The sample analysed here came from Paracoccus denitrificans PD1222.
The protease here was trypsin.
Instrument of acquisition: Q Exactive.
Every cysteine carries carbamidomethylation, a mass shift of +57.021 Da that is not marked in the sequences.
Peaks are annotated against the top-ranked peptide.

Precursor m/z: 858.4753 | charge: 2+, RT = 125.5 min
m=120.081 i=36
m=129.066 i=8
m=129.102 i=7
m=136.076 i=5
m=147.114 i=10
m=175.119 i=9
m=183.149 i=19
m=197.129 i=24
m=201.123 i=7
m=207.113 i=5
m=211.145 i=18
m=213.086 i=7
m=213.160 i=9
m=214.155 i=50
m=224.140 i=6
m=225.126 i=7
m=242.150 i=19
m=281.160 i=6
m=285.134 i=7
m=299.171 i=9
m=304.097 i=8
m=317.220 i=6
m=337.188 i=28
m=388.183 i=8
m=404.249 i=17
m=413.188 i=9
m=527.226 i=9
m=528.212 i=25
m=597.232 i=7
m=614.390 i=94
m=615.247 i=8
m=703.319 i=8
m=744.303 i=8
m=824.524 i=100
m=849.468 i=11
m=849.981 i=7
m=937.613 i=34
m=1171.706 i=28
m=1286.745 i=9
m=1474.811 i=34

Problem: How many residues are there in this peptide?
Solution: Length: 16 residues.

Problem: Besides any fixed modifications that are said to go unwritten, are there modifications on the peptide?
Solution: None.

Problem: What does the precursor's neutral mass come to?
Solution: 1714.936 Da, i.e. (m/z − 1.00728) × 2.

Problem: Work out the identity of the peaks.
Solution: {"immonium F": 120.081, "y1-H2O": 129.102, "y1": 147.114, "LP-CO internal": 183.149, "IS internal": 201.123, "LP internal": 211.145, "a2": 214.155, "b2-H2O": 224.140, "b2-NH3": 225.126, "b2": 242.150, "b3-H2O": 281.160, "b3": 299.171, "GMD internal": 304.097, "y3": 317.220, "y4": 404.249, "b4-NH3": 413.188, "b5-H2O": 527.226, "b5-NH3": 528.212, "y6": 614.390, "b6-NH3": 615.247, "y8": 824.524, "precursor-H2O(2+)": 849.468, "y9": 937.613, "y11": 1171.706, "y12": 1286.745, "y14": 1474.811}

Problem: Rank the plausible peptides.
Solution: QIGMDSFLPIPISGLK
Confidence: 0.99

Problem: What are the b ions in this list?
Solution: b2 and b3.

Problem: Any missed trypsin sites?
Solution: None.

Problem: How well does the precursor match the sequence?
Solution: Calculation gives m/z 858.4737, hence an error of +1.9 ppm.

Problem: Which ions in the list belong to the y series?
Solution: y1, y3, y4, y6, y8, y9, y11, y12 and y14.